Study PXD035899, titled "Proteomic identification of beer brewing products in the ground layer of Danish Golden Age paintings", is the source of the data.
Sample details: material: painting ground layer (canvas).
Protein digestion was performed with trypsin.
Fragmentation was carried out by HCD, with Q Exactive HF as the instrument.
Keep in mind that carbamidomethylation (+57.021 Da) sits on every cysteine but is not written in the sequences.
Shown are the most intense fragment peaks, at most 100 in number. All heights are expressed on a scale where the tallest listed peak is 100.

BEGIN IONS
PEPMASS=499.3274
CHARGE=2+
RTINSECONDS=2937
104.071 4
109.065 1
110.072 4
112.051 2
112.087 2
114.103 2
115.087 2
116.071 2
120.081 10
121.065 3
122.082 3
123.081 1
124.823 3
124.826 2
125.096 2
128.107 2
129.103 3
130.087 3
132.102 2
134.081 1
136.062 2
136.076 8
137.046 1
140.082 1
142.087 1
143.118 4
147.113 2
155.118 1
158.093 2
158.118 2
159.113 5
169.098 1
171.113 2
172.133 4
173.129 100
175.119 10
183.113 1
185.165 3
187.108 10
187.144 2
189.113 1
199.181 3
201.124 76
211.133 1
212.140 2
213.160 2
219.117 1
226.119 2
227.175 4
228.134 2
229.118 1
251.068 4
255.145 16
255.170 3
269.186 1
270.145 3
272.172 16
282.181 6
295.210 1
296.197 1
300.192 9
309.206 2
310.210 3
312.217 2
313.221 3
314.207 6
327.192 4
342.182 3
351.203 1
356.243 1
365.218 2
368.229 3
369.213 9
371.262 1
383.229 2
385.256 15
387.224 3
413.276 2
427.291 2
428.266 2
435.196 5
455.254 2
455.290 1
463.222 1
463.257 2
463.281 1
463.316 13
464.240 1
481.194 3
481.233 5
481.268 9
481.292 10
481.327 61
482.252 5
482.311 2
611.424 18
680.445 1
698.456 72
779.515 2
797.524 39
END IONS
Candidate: SLVSIILPR (prob. 75%) / SLVSLILPR (prob. 15%) / SIVSLILPR (prob. 10%)
Mass alone cannot separate the I and L versions.
What each peak is for the leading candidate: 175.119: y1 +R, 272.172: y2 +P, 385.256: y3 +L, 611.424: y5 +II, 698.456: y6 +S, 797.524: y7 +V, 201.124: b2 +SL, 300.192: b3 +V, 387.224: b4 +S, 158.093: y1-NH3, 255.145: y2-NH3, 368.229: y3-NH3, 680.445: y6-H2O, 779.515: y7-H2O, 183.113: b2-H2O, 282.181: b3-H2O, 369.213: b4-H2O, 173.129: a2, 159.113: internal VS-CO, 169.098: internal VS-H2O, 185.165: internal LV-CO, 187.108: internal VS, 199.181: internal II-CO, 213.160: internal LV, 227.175: internal II, 296.197: internal SII-H2O, 314.207: internal SII, 413.276: internal LVSI, 427.291: internal SIIL, 112.087: Imm-R-NH3